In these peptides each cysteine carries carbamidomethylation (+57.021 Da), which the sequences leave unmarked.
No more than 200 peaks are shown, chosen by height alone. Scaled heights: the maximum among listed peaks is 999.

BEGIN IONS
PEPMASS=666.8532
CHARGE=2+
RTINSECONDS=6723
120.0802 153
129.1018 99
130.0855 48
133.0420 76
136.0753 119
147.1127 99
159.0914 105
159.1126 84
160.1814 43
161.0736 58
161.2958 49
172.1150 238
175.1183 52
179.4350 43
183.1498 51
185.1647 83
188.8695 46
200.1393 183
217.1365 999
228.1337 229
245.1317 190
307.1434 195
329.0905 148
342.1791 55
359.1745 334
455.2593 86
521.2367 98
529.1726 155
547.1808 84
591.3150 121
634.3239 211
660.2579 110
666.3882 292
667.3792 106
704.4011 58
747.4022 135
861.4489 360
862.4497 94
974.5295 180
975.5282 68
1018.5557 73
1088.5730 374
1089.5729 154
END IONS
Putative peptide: MININILS[Formyl]VCK
Estimated confidence: 90%
Molecular formula: C57H101N15O17S2
Precursor error: -1.7 ppm
Intensity explained: 65%
Order taken from the database: M1-I2, S8-V9
Peak identities: y1 147.1127, y2 307.1434, y4 521.2367, y5 634.3239, y6 747.4022, y7 861.4489, y8 974.5295, y9 1088.5730, b2 245.1317, b3 359.1745, y1-H2O 129.1018, y1-NH3 130.0855, a2 217.1365, internal-IN-CO 200.1393, internal-IN 228.1337, internal-NIN 342.1791, internal-ININ 455.2593, C(cam) immonium 133.0420, y7+i 862.4497, y8+i 975.5282, y9+i 1089.5729

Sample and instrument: The material is from Homo sapiens. Recorded for this sample: material: retinal pigment epithelium, organelle-enriched fraction; clinical group: no AMD (Minnesota Grading System stage 1). Proteolysis was carried out with trypsin. For these measurements the instrument was Orbitrap Fusion Lumos.